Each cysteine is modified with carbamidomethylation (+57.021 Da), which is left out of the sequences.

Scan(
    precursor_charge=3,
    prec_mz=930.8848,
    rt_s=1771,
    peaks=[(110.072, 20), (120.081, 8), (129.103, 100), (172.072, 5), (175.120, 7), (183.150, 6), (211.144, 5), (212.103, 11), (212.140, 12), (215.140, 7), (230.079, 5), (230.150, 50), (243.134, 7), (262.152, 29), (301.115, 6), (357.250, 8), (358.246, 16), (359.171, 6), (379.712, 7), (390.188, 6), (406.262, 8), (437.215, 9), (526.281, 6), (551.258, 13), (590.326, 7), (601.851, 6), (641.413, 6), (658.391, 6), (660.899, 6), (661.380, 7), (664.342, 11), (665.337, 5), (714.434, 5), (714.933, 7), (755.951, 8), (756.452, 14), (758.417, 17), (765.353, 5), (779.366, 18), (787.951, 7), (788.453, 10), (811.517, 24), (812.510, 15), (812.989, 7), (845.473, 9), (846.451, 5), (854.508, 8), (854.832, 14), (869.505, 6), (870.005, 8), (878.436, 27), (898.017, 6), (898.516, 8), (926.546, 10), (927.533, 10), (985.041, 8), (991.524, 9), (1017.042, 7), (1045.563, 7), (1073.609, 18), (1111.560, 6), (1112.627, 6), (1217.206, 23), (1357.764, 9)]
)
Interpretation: TKKPLSVELGPGILGNIFDGIQRPLK
Probability correct: 90%
Other possibilities: none in contention
Modifications: none
Calculated mass: 2789.6167 Da
Mass error: +5.7 ppm
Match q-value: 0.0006
Protein: V-type proton ATPase catalytic subunit A (LOC100842214, I1GVU2)
Organism: Brachypodium distachyon
Measured neutral mass: 2789.633 Da
Residues whose order the peaks leave open: T1-K2, P4-L9, P11-I13, G15-I17, G20-I21, Q22-R23, P24-K26
Identified fragments: [(357.250, "y3"), (641.413, "y5"), (811.517, "y7"), (406.262, "y7++"), (926.546, "y8"), (1073.609, "y9"), (1357.764, "y12"), (869.505, "y16++"), (898.017, "y17++"), (1217.206, "y23++"), (230.150, "b2"), (358.246, "b3"), (660.899, "b13++"), (129.103, "y1-H2O"), (212.140, "b2-H2O"), (212.103, "internal GPG"), (120.081, "imm F"), (870.005, "y16++ M+1"), (898.516, "y17++ M+1")]

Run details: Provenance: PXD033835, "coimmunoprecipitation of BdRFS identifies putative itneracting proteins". The analysed material came from Brachypodium distachyon. Proteins were cut into peptides with trypsin. Acquisition details: instrument Q Exactive HF, fragmentation HCD.